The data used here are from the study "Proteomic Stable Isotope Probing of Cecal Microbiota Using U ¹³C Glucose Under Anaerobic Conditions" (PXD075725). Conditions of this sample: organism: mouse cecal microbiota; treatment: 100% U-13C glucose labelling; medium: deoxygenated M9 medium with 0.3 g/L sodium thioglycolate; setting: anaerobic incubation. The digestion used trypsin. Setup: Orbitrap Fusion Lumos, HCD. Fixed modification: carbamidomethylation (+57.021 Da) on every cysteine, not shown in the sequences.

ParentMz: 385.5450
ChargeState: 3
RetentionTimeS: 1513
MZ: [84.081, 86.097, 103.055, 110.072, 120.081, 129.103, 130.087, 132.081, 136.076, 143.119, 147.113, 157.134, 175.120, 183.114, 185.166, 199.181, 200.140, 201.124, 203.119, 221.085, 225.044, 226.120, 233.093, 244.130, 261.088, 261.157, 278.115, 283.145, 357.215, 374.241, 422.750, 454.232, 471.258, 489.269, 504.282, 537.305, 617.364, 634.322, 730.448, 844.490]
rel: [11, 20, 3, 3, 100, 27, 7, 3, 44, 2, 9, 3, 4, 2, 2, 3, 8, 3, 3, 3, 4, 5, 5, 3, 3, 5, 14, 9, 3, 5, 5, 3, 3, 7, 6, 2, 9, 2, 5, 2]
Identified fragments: 147.113 y1 +K, 261.157 y2 +N, 374.241 y3 +L, 489.269 y4 +D, 617.364 y5 +K, 730.448 y6 +I, 844.490 y7 +N, 422.750 y7++, 504.282 y8++ +Y, 129.103 y1-H2O, 130.087 y1-NH3, 244.130 y2-NH3, 357.215 y3-NH3, 471.258 y4-H2O, 283.145 a2, 278.115 int(YN), 84.081 imm K-NH3, 86.097 imm L/I, 120.081 imm F, 136.076 imm Y
Peptide matches:
#1 FYNIKDLNK (confidence 0.99)
Chemical formula: C54H83N13O15
Mass error: +0.0 ppm
Intensity explained: 82%
Bond coverage: 8 of 8